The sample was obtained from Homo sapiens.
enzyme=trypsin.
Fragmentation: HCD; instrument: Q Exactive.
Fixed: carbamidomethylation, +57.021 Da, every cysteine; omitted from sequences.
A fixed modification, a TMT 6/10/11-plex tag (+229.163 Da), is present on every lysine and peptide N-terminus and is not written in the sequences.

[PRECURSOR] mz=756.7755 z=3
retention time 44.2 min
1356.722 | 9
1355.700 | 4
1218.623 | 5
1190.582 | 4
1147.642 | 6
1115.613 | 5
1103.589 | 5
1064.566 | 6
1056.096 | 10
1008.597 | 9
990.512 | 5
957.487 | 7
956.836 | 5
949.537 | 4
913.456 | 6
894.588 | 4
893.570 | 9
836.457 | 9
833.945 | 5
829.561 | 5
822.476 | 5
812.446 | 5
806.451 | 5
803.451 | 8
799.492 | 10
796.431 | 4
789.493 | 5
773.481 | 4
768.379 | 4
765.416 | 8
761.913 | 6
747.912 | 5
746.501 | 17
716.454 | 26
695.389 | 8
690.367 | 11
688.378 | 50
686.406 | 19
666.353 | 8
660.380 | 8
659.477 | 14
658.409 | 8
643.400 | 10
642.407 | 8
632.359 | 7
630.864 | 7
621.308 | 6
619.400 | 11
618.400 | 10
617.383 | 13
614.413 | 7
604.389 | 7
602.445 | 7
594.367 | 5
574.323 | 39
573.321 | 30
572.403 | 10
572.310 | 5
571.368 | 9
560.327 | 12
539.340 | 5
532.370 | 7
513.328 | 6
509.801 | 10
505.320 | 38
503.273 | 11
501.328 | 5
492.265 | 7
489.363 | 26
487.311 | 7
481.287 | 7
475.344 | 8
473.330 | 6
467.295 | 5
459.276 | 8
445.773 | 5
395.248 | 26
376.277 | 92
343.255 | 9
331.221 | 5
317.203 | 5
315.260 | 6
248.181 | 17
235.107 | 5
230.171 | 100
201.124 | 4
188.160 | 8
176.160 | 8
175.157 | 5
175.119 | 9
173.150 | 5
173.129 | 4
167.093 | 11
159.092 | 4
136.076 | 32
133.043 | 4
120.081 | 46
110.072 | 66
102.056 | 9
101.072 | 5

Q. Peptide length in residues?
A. 15 residues.

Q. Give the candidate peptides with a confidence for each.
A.
- KSDTAGELDFSGLLK (99%)

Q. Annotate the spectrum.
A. whole tag at 230.17, y1 at 376.28, b9++ at 688.38, immonium F at 120.08, b7++ at 574.32, y2 at 489.36, b3++ at 395.25, y5 at 746.50, b6++ at 509.80, y6 at 893.57, immonium E at 102.06, y7 at 1008.60, b8++ at 630.86, y3 at 602.45, b5++ at 481.29, b10++ at 761.91, b7 at 1147.64, b12++ at 833.95, b4++ at 445.77, b3 at 789.49, b11-H2O++ at 796.43

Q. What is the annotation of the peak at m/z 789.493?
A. The ion b3 accounts for m/z 789.493: the first 3 residues (KSD), charge 1+.

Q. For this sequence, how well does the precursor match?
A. We calculate m/z 756.7733, so the error is +2.9 ppm.

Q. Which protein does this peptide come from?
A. Myosin-binding protein C, fast-type (MYBPC2, Q14324), residues 175 to 189.